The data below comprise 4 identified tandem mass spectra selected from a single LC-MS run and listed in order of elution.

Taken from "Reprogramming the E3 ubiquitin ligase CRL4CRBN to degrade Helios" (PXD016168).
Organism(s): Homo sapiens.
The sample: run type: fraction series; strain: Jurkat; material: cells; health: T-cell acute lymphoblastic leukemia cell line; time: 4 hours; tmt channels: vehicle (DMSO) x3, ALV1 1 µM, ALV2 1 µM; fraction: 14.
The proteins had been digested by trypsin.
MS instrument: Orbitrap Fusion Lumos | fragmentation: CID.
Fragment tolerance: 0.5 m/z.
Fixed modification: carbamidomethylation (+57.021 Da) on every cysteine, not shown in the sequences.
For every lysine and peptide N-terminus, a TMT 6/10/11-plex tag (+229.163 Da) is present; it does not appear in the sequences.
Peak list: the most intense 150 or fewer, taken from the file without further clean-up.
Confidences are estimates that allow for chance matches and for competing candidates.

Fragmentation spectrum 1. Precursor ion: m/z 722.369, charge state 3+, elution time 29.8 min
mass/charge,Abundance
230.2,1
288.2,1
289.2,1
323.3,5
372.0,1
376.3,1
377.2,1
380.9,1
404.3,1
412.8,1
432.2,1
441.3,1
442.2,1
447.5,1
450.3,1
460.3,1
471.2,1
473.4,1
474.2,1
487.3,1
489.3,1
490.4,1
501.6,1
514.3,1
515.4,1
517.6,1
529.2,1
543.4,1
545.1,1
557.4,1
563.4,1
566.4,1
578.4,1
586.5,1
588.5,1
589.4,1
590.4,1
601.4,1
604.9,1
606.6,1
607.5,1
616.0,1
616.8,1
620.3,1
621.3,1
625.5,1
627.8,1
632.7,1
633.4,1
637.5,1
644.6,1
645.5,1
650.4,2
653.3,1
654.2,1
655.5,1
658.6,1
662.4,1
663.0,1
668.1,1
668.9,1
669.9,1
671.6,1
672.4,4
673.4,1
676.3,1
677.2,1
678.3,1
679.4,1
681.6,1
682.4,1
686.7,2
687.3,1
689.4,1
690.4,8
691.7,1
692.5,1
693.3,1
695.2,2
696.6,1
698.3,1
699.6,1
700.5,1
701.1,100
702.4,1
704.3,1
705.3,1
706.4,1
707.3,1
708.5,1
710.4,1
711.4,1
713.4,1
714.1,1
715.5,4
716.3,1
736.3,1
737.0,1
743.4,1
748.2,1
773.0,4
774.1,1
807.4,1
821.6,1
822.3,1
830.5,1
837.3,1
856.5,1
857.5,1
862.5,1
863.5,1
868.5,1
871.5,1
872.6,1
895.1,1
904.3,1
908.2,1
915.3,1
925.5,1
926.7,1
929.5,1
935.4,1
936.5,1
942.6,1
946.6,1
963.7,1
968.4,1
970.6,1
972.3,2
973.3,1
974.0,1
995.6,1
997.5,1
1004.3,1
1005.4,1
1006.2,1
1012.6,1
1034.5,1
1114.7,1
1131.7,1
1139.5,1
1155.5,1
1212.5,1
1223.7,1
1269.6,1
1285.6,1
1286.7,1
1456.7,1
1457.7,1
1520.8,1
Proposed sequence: M(+15.99)EDDAQVGQGEDLRK (confidence 0.90)
Modified residues: oxidation on M1
Protein's organism: Homo sapiens
Peak identities: [(323.3, "y3(2+)"), (715.5, "y11(2+)"), (773.0, "y12(2+)")]

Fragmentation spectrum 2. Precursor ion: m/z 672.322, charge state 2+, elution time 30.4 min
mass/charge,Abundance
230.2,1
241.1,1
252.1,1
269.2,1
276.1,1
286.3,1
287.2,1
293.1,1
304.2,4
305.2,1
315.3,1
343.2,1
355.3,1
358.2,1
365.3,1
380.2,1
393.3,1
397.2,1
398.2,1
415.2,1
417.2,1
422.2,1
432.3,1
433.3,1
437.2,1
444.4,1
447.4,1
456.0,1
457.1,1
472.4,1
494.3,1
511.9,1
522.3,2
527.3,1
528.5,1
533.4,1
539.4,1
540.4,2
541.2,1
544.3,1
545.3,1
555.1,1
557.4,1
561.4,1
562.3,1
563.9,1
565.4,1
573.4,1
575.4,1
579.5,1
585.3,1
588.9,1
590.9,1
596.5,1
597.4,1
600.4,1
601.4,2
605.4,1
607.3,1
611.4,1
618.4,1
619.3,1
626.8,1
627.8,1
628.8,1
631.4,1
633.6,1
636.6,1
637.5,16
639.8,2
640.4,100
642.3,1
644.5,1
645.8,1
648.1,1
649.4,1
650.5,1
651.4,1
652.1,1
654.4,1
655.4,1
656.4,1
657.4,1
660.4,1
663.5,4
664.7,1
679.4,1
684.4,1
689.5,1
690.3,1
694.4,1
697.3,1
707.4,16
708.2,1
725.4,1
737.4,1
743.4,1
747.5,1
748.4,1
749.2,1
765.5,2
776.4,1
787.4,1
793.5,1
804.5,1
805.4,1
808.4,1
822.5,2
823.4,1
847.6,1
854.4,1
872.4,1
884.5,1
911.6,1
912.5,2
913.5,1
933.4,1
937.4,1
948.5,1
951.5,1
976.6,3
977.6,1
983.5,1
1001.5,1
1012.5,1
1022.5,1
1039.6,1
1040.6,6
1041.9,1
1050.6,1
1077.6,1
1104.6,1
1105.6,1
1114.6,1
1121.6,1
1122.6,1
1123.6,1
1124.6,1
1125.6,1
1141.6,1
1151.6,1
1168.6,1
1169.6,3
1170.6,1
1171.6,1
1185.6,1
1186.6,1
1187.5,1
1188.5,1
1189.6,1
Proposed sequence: LEEM(+15.99)YEER (confidence 0.90)
Modified residues: oxidation on M4
Protein's organism: Homo sapiens
Peak identities: [(1040.6, "b6"), (663.5, "parent-H2O(2+)"), (304.2, "y2"), (1169.6, "b7"), (1170.6, "b7 iso1")]

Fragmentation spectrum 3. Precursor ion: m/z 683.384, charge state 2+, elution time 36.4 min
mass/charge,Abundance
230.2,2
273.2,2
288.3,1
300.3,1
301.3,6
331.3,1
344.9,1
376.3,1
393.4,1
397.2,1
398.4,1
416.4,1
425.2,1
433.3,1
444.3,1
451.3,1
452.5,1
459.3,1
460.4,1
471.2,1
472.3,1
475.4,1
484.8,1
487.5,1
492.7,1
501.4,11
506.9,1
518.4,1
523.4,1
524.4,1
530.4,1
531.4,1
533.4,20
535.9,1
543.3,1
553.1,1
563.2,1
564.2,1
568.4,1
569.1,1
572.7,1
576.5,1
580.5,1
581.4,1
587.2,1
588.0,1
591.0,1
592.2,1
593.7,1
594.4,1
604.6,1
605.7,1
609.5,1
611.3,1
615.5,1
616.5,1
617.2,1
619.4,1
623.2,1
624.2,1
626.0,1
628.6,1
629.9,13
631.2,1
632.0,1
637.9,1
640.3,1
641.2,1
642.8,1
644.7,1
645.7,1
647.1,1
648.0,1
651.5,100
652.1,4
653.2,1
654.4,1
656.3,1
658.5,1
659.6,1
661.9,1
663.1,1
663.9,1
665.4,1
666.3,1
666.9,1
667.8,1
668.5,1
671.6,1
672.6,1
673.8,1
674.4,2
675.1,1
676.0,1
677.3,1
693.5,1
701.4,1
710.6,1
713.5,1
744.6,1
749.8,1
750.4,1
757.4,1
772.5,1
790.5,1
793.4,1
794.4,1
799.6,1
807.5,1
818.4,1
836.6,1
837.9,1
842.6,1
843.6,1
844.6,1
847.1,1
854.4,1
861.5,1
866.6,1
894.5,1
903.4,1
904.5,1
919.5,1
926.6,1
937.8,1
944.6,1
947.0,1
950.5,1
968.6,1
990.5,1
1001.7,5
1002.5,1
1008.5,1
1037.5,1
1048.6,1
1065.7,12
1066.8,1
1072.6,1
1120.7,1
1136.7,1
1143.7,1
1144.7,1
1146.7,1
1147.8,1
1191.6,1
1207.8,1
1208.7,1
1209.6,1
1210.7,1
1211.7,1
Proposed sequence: APPNYAM(+15.99)K (confidence 0.90)
Modified residues: oxidation on M7
Protein's organism: Homo sapiens
Peak identities: [(533.4, "y7(2+)"), (1065.7, "y7"), (301.3, "b1"), (674.4, "parent-H2O(2+)"), (1066.8, "y7 iso1")]

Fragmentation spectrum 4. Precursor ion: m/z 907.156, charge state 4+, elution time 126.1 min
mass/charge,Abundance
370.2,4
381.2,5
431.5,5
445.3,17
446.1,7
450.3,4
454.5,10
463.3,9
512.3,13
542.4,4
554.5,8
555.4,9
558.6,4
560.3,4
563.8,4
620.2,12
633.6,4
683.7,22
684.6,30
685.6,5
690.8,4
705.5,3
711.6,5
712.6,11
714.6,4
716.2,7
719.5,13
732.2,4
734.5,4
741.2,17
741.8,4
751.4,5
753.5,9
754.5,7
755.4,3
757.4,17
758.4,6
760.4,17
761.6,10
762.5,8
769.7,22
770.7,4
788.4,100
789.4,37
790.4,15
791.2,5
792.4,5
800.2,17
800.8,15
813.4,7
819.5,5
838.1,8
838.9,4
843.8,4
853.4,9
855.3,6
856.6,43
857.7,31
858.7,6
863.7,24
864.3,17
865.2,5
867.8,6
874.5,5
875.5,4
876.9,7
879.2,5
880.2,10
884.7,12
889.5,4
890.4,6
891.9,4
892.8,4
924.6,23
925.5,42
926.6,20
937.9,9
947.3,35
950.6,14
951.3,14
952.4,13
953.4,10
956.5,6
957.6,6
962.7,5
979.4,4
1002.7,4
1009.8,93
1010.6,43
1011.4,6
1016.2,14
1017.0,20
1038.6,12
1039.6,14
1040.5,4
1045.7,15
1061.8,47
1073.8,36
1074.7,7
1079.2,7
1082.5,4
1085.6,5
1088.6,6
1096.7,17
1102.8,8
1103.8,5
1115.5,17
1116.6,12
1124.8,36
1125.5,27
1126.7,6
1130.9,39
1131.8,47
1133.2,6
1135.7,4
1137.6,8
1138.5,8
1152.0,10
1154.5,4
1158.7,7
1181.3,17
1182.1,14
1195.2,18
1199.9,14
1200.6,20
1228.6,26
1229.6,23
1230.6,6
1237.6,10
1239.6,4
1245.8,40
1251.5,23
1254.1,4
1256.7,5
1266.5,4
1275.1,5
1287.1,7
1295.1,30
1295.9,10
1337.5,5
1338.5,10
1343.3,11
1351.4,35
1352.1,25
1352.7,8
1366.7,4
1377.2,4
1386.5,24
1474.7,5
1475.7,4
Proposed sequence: YGENCVYLHGDSCDMCGLQVLHPMDAAQR (confidence 0.99)
Modified residues: only the fixed ones
Protein's organism: Homo sapiens
Peak identities: [(788.4, "y7"), (925.5, "y8"), (1130.9, "y20(2+)"), (789.4, "y7 iso1"), (1124.8, "b17(2+)"), (1351.4, "b21(2+)"), (1228.6, "b8"), (1229.6, "b8 iso1"), (683.7, "b9(2+)"), (769.7, "b11(2+)"), (926.6, "y8 iso1"), (1115.5, "b7"), (445.3, "y4"), (1181.3, "b18(2+)"), (864.3, "y15(2+)"), (1199.9, "y21(2+)"), (950.6, "b14(2+)"), (1016.2, "b15(2+)"), (1116.6, "b7 iso1"), (1038.6, "y9"), (853.4, "b5"), (463.3, "y8(2+)"), (1102.8, "y19(2+)"), (1137.6, "y10"), (446.1, "y4 iso1"), (560.3, "y5"), (450.3, "b2")]